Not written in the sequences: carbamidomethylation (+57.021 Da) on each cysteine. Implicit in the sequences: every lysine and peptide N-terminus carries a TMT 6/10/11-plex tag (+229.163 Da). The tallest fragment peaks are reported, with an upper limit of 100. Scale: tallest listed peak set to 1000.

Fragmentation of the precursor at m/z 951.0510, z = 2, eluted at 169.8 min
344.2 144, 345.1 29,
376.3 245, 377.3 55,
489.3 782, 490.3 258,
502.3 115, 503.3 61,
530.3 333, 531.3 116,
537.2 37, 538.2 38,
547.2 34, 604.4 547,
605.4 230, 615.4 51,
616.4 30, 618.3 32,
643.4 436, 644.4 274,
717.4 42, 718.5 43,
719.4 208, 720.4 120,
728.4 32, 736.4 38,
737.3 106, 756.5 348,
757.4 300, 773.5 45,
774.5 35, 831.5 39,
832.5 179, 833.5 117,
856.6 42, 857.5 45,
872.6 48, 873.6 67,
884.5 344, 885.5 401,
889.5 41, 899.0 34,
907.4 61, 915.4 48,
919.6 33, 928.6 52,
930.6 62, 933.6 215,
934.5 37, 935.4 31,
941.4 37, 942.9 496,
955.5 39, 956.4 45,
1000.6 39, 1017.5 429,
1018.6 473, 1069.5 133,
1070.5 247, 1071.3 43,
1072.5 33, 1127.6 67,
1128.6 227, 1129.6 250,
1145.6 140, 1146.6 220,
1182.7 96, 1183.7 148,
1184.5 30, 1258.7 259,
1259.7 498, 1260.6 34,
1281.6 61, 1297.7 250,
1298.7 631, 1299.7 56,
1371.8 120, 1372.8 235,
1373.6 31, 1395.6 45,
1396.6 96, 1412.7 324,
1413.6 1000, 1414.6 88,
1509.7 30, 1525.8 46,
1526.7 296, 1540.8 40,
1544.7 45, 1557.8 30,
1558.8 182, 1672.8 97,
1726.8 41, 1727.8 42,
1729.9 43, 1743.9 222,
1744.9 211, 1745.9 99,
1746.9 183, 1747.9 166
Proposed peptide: NWLLQGQLDDIK
Confidence: near certain
Close rivals: none in contention
Monoisotopic mass: 1900.0824 Da
Error: +2.7 ppm
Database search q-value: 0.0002
Protein's organism: Homo sapiens
Precursor neutral mass: 1900.087 Da
Order not fixed by the main ion series: none
Annotation: 344.2 [b1], 376.3 [y1], 377.3 [y1 M+1], 489.3 [y2], 490.3 [y2 M+1], 502.3 [a2], 530.3 [b2], 531.3 [b2 M+1], 604.4 [y3], 605.4 [y3 M+1], 615.4 [a3], 643.4 [b3], 719.4 [y4], 720.4 [y4 M+1], 728.4 [a4], 756.5 [b4], 832.5 [y5], 833.5 [y5 M+1], 856.6 [a5], 884.5 [b5], 941.4 [b6], 942.9 [precursor-NH3²⁺], 1000.6 [y7-NH3], 1017.5 [y7], 1069.5 [b7], 1127.6 [y8-H2O], 1128.6 [y8-NH3], 1145.6 [y8], 1182.7 [b8], 1258.7 [y9], 1297.7 [b9], 1371.8 [y10], 1395.6 [b10-NH3], 1412.7 [b10], 1525.8 [b11], 1540.8 [y11-NH3], 1557.8 [y11]

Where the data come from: The sample material stems from Homo sapiens. Sample details: run type: fraction series; strain: Jurkat; material: cells; health: T-cell acute lymphoblastic leukemia cell line; time: 4 hours; tmt channels: vehicle (DMSO) x3, ALV1 1 µM, ALV2 1 µM; fraction: 4. The peptides result from digestion with trypsin. The mass spectrometer used was Orbitrap Fusion Lumos, with CID as the fragmentation method. Expect fragment mass errors of up to 0.5 m/z.